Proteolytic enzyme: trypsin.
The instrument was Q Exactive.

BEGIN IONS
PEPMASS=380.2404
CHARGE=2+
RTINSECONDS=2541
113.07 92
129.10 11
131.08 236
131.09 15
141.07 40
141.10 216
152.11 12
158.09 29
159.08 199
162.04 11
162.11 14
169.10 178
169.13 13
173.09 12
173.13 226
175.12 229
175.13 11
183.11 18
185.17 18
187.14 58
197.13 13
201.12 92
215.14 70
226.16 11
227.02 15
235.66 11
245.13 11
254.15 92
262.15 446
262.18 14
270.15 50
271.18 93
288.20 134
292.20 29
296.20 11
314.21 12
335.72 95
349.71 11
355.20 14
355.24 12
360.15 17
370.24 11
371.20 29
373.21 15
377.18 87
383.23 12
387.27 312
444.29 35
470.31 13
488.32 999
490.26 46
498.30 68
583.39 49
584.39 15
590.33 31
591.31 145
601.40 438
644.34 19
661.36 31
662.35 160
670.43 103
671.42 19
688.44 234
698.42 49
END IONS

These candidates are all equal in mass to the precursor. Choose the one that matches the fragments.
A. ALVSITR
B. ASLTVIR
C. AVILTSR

Candidate B.

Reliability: high, 99%
Peak annotations: 488.32 is y4, 601.40 is y5, 387.27 is y3, 131.08 is a2, 688.44 is y6, 175.12 is y1, 173.13 is internal SL-CO, 159.08 is b2, 288.20 is y2, 670.43 is y6-H2O, 335.72 is y6-H2O^2+, 271.18 is y2-NH3, 201.12 is internal SL, 254.15 is b3-H2O, 215.14 is internal LT, 187.14 is internal LT-CO, 583.39 is y5-H2O, 141.07 is b2-H2O, 292.20 is y5-H2O^2+, 158.09 is y1-NH3, 183.11 is internal SL-H2O, 373.21 is b4, 355.20 is b4-H2O, 197.13 is internal LT-H2O, 470.31 is y4-H2O, 314.21 is internal LTV, 235.66 is y4-H2O^2+, 296.20 is internal LTV-H2O, 370.24 is y3-NH3